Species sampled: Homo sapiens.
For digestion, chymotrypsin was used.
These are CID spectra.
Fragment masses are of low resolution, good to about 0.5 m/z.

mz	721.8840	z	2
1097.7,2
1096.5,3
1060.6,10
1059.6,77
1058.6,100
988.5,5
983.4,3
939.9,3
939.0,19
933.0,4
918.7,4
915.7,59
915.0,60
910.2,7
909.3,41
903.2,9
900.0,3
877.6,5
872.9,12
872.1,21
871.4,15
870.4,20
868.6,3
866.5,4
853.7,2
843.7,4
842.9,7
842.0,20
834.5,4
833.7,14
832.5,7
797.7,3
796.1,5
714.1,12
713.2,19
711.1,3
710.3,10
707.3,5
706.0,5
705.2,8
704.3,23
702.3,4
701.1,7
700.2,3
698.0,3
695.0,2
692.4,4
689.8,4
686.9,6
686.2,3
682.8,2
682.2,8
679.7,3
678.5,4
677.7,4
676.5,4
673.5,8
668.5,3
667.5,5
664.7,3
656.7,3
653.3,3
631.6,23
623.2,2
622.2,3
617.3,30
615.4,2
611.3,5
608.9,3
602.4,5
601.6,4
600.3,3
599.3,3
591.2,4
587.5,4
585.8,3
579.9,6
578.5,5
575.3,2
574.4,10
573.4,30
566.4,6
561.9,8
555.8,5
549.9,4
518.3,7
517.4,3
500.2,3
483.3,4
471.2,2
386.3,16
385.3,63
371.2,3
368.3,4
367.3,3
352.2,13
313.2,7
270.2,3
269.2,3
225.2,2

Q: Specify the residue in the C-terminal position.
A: It is arginine (R).

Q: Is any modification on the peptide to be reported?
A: No reportable modification.

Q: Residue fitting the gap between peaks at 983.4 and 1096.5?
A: The two peaks differ by 113.1; this matches leucine or isoleucine (L/I), residue mass 113.1.

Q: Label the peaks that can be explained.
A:
- 270.2: b2+
- 367.3: b3-H2O+
- 368.3: b3-NH3+
- 385.3: b3+
- 386.3: b3+ iso1
- 573.4: y5+
- 574.4: y5+ iso1
- 611.3: b5+
- 832.5: y8+
- 870.4: b8+
- 983.4: b9+
- 1058.6: y10+
- 1059.6: y10+ iso1
- 1096.5: b10+

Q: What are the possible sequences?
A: RIDPESGDLIATR [0.99]

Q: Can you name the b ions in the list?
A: b2, b3, b5, b8, b9 and b10.

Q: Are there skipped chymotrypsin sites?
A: Number missed: 1, directly after L9.

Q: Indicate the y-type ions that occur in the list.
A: y5, y8 and y10.